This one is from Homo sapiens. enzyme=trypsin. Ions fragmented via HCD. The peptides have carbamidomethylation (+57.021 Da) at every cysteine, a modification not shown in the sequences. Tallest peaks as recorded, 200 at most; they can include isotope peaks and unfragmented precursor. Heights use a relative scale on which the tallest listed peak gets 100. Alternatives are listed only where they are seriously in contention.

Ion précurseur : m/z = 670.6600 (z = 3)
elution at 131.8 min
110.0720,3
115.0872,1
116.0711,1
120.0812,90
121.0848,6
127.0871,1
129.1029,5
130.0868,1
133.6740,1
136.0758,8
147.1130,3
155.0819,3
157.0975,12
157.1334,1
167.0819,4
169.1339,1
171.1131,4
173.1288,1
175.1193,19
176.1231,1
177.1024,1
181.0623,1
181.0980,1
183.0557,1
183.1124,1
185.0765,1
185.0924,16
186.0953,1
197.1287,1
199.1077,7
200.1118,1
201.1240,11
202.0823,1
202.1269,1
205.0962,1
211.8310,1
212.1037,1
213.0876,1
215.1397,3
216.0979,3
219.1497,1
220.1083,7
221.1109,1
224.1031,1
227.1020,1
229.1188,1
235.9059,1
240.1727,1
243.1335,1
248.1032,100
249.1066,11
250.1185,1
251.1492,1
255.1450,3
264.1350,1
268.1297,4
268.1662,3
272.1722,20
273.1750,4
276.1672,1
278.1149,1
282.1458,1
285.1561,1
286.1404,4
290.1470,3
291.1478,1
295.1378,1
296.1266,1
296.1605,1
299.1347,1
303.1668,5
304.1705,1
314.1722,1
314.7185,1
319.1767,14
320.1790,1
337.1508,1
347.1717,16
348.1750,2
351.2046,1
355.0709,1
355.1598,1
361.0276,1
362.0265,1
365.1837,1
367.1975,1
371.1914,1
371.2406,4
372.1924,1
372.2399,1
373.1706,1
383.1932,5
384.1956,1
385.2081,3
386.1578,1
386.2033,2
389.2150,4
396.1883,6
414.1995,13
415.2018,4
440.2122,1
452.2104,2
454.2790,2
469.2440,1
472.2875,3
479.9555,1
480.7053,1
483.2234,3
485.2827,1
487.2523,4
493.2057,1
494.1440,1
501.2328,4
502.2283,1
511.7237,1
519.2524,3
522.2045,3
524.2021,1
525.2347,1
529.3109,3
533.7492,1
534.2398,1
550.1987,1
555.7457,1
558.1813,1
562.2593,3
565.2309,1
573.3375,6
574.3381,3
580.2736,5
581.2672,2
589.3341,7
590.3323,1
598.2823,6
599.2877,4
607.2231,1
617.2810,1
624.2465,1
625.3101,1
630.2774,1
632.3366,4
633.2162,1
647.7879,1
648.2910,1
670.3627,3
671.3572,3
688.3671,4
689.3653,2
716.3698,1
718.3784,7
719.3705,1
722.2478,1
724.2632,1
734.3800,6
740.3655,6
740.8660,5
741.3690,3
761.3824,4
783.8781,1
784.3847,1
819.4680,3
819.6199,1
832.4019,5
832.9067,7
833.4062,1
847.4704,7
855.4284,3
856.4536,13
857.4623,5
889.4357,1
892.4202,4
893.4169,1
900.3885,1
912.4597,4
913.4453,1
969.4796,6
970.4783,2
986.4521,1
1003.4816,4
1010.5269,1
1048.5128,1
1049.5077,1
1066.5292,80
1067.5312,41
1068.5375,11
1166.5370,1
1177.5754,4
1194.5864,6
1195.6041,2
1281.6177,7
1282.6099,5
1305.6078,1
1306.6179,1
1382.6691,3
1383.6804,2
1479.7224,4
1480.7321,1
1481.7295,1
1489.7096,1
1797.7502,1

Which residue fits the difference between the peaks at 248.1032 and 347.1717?
The gap comes to 99.0685. The residue that fits is valine (V), residue mass 99.0684.

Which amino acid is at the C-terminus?
R (arginine).

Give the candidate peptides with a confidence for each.
[Carbamyl]-GFVPSPTSQPGGHESLVDR (99%)

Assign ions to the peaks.
110.0720 = imm H | 120.0812 = imm F | 121.0848 = imm F M+1 | 127.0871 = int(PG-CO) | 155.0819 = int(PG) | 157.0975 = int(PS-CO) | 167.0819 = int(PS-H2O) | 169.1339 = int(VP-CO) | 171.1131 = int(PT-CO) | 173.1288 = int(SL-CO) | 175.1193 = y1 | 176.1231 = y1 M+1 | 181.0980 = int(PT-H2O) | 183.1124 = int(SL-H2O) | 185.0924 = int(PS) | 186.0953 = int(PS) M+1 | 197.1287 = int(VP) | 199.1077 = int(PT) | 200.1118 = int(PT) M+1 | 201.1240 = int(SL) | 202.1269 = int(SL) M+1 | 212.1037 = int(PGG) | 216.0979 = int(SQ) | 220.1083 = a2 | 221.1109 = a2 M+1 | 248.1032 = b2 | 249.1066 = b2 M+1 | 264.1350 = int(PSP-H2O) | 268.1297 = int(SPT-H2O) | 282.1458 = int(PSP) | 286.1404 = int(SPT) | 290.1470 = y2 | 291.1478 = y2 M+1 | 319.1767 = a3 | 320.1790 = a3 M+1 | 347.1717 = b3 | 348.1750 = b3 M+1 | 372.1924 = y3-NH3 | 373.1706 = int(SPTS) | 383.1932 = int(PSPT) | 384.1956 = int(PSPT) M+1 | 389.2150 = y3 | 414.1995 = int(PTSQ) | 415.2018 = int(PTSQ) M+1 | 589.3341 = y5 | 590.3323 = y5 M+1 | 598.2823 = int(PSPTSQ) | 599.2877 = int(PSPTSQ) M+1 | 718.3784 = y6 | 740.3655 = y14++ | 740.8660 = y14++ M+1 | 741.3690 = y14++ M+2 | 783.8781 = y15++ | 784.3847 = y15++ M+1 | 832.4019 = y16++ | 832.9067 = y16++ M+1 | 833.4062 = y16++ M+2 | 855.4284 = y7 | 912.4597 = y8 | 969.4796 = y9 | 970.4783 = y9 M+1 | 1048.5128 = y10-H2O | 1049.5077 = y10-NH3 | 1066.5292 = y10 | 1067.5312 = y10 M+1 | 1068.5375 = y10 M+2 | 1177.5754 = y11-NH3 | 1194.5864 = y11 | 1281.6177 = y12 | 1282.6099 = y12 M+1 | 1382.6691 = y13 | 1383.6804 = y13 M+1 | 1479.7224 = y14 | 1480.7321 = y14 M+1 | 1481.7295 = y14 M+2